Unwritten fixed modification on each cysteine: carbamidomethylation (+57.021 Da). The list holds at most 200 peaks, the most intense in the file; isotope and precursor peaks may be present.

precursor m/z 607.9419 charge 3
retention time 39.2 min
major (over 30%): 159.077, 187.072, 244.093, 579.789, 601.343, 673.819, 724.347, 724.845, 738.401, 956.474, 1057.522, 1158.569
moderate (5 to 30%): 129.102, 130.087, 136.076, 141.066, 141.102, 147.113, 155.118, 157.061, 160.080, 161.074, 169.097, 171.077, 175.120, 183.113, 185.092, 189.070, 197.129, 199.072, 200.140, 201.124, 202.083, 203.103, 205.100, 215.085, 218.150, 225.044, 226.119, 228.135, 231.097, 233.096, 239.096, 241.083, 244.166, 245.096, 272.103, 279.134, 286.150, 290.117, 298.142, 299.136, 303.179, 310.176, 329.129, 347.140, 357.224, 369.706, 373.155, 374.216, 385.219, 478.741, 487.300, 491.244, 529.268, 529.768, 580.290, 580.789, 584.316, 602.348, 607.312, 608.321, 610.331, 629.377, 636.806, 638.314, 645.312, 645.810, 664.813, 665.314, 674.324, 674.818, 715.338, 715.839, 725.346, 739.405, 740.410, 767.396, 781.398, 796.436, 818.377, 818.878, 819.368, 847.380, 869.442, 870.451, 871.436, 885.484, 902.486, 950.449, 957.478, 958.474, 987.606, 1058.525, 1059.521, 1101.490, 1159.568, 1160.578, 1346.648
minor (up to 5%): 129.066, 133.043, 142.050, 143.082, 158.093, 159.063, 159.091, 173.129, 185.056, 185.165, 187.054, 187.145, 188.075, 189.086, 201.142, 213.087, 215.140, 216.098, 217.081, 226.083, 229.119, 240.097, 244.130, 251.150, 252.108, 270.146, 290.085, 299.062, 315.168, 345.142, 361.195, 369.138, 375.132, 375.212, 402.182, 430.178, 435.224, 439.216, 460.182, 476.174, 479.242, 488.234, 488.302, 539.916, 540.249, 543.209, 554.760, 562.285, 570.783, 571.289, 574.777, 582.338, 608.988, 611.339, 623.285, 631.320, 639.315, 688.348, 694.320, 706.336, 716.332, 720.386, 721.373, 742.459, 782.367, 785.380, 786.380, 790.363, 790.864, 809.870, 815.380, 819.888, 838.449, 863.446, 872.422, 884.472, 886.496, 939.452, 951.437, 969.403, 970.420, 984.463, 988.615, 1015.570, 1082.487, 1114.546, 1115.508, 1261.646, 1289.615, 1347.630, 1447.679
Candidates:
1) DAGMTGMTTSMHNLAQR, very high
Chemical formula: C71H120N24O26S3
Monoisotopic mass: 1820.7968 Da
Bond coverage: 15 of 16
Neutral mass: 1820.804 Da
Stretches of unproven order: D1-A2
Fragment ions: 175.120 [y1+] | 303.179 [y2+] | 374.216 [y3+] | 487.300 [y4+] | 601.343 [y5+] | 738.401 [y6+] | 369.706 [y6++] | 869.442 [y7+] | 435.224 [y7++] | 956.474 [y8+] | 478.741 [y8++] | 1057.522 [y9+] | 529.268 [y9++] | 1158.569 [y10+] | 579.789 [y10++] | 1289.615 [y11+] | 645.312 [y11++] | 1346.648 [y12+] | 673.819 [y12++] | 1447.679 [y13+] | 724.347 [y13++] | 818.377 [y15++] | 187.072 [b2+] | 244.093 [b3+] | 375.132 [b4+] | 158.093 [y1-NH3+] | 286.150 [y2-NH3+] | 584.316 [y5-NH3+] | 721.373 [y6-NH3+] | 361.195 [y6-NH3++] | 939.452 [y8-NH3+] | 570.783 [y10-H2O++] | 664.813 [y12-H2O++] | 715.338 [y13-H2O++] | 715.839 [y13-NH3++] | 809.870 [y15-NH3++] | 226.083 [b3-H2O+] | 159.077 [a2+] | 216.098 [a3+] | 347.140 [a4+] | 129.066 [int AG] | 161.074 [int GM-CO] | 171.077 [int TS-H2O] | 185.092 [int TT-H2O] | 189.070 [int GM] | 189.086 [int TS] | 200.140 [int NL-CO] | 203.103 [int TT] | 205.100 [int MT-CO] | 215.085 [int MT-H2O] | 228.135 [int NL] | 233.096 [int MT] | 252.108 [int HN] | 290.117 [int GMT] | 160.080 [a2+ M+1] | 188.075 [b2+ M+1] | 201.142 [int NL-CO M+1] | 245.096 [b3+ M+1] | 479.242 [y8++ M+1] | 488.302 [y4+ M+1] | 529.768 [y9++ M+1] | 571.289 [y10-H2O++ M+1] | 580.290 [y10++ M+1] | 580.789 [y10++ M+2] | 602.348 [y5+ M+1] | 645.810 [y11++ M+1] | 665.314 [y12-H2O++ M+1] | 674.324 [y12++ M+1] | 724.845 [y13++ M+1] | 725.346 [y13++ M+2] | 739.405 [y6+ M+1] | 740.410 [y6+ M+2] | 818.878 [y15++ M+1] | 870.451 [y7+ M+1] | 957.478 [y8+ M+1] | 958.474 [y8+ M+2] | 1058.525 [y9+ M+1] | 1059.521 [y9+ M+2] | 1159.568 [y10+ M+1] | 1160.578 [y10+ M+2]

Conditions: Digestion enzyme: trypsin. Fragmentation = HCD.